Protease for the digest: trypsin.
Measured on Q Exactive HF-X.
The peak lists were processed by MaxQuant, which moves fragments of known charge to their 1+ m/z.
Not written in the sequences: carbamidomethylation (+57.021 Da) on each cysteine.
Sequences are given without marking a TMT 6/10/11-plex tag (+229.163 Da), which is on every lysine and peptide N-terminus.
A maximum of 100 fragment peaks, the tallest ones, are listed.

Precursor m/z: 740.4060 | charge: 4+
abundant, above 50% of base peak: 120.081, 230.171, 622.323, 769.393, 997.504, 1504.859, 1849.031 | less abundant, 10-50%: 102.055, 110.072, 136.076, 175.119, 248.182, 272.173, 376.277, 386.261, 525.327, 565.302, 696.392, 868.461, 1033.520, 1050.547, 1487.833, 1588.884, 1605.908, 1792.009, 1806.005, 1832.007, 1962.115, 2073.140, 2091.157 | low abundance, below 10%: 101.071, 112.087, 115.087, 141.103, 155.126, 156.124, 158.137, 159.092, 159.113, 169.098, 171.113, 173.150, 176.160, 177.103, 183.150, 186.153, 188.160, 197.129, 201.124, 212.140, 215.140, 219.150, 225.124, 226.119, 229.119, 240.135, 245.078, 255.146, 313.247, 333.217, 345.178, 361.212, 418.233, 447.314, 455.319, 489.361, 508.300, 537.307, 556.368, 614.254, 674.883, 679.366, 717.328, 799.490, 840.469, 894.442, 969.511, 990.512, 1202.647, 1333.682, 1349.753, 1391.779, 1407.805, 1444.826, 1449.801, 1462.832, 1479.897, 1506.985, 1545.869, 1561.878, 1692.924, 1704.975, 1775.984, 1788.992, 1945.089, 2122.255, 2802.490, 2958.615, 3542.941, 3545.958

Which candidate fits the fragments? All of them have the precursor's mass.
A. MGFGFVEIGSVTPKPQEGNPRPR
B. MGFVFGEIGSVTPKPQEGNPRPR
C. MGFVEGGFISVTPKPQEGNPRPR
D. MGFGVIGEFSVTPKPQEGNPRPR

MGFGFVEIGSVTPKPQEGNPRPR, candidate A. For the b and y ions, the match counts are 20 for A, 18 for B, 13 for C and 14 for D.

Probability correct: 99%
Assignments:
Imm-Q: 101.071
Imm-E: 102.055
Imm-R-17: 112.087
Imm-F: 120.081
int IG: 171.113
y1: 175.119
int VT: 201.124
int PQ: 226.119
int VE: 229.119
intact tag: 230.171
y2-17: 255.146
y2: 272.173
a1: 333.217
int GSVT: 345.178
b1: 361.212
b2: 418.233
int PK: 455.319
y4-17: 508.300
y4: 525.327
a3: 537.307
int TPK: 556.368
b3: 565.302
b4: 622.323
y6-17: 679.366
y6: 696.392
b5: 769.393
a6: 840.469
b6: 868.461
a7: 969.511
b7: 997.504
y9-17: 1033.520
y9: 1050.547
y10: 1407.805
y11-17: 1487.833
y11: 1504.859
y12-17: 1588.884
y12: 1605.908
y13: 1704.975
y14: 1792.009
y15-17: 1832.007
y15: 1849.031
y16-17: 1945.089
y16: 1962.115
y17-18: 2073.140
y17: 2091.157
precursor: 2958.615